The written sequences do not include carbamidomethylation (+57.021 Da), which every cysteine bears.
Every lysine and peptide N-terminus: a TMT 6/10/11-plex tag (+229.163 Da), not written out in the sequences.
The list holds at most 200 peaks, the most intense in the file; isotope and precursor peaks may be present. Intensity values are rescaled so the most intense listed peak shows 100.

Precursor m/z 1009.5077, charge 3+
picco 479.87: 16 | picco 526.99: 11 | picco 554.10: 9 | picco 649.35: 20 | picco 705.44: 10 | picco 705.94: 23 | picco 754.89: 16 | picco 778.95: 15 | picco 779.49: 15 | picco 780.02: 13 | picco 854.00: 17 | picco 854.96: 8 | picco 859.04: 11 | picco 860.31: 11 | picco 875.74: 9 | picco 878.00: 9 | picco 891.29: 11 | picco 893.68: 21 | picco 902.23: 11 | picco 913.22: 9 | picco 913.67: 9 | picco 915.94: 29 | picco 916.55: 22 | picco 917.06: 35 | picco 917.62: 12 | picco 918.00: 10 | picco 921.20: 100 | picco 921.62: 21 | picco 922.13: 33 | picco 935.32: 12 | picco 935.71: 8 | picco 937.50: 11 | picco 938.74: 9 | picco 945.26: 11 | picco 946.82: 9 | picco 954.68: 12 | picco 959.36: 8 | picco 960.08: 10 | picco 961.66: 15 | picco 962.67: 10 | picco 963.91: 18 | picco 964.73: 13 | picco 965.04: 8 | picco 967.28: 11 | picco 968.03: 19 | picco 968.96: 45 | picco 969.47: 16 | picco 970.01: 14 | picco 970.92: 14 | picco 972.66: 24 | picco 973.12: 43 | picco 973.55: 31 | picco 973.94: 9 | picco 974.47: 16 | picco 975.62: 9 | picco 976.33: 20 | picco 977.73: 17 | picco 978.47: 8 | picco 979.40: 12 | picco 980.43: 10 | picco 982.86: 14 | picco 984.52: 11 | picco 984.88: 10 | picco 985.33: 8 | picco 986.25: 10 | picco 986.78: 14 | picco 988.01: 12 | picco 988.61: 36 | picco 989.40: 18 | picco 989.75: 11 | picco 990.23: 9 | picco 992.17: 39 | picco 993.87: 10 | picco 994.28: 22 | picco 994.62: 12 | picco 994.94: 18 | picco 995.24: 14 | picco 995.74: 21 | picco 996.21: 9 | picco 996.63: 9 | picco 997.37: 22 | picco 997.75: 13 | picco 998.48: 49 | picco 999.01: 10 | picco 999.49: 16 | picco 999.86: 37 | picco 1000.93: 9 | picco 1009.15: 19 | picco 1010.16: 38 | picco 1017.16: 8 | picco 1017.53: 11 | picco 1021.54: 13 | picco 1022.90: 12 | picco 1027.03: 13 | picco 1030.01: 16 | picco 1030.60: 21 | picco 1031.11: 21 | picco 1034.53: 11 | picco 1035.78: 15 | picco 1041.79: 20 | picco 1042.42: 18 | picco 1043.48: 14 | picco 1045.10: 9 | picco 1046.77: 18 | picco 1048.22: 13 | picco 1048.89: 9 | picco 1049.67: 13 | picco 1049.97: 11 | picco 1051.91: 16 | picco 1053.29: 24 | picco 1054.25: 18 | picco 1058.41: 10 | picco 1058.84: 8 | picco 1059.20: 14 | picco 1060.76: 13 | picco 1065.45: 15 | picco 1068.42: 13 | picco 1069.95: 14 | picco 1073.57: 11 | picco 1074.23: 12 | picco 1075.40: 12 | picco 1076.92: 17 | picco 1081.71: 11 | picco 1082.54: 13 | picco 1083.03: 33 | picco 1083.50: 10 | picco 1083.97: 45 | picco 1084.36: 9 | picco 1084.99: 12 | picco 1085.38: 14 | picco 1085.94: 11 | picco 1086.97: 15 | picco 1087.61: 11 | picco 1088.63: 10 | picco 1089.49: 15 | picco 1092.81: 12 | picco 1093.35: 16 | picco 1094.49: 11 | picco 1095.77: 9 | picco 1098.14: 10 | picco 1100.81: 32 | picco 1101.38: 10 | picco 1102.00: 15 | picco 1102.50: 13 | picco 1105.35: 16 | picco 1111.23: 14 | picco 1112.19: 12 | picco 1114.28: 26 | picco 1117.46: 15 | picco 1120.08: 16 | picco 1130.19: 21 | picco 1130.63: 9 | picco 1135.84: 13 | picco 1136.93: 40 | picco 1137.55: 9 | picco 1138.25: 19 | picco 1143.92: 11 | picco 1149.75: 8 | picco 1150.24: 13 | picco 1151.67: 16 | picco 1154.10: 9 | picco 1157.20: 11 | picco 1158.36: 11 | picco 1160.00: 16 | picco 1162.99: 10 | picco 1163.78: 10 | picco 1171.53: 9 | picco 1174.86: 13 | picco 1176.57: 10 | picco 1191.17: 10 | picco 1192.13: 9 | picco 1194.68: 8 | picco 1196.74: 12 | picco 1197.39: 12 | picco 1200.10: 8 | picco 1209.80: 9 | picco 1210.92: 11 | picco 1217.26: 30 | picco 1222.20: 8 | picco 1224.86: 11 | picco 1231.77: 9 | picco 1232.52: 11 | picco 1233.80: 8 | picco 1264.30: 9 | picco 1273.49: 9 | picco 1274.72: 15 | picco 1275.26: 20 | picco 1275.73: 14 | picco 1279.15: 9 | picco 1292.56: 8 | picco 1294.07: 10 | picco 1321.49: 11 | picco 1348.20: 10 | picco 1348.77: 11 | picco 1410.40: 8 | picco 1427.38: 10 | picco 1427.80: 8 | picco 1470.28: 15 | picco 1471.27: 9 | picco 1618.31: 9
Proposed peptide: none found
Precursor neutral mass: 3025.501 Da

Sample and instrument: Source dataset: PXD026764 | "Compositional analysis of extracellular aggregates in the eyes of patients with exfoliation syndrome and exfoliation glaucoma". The sample was sourced from Homo sapiens. Recorded for this sample: material: lens capsule; fraction: 40% acetonitrile elution step. The protease here was trypsin. The peptide ions were fragmented by CID; the mass spectrometer was Orbitrap Fusion. Fragments were measured at unit resolution, so match them within 0.5 m/z.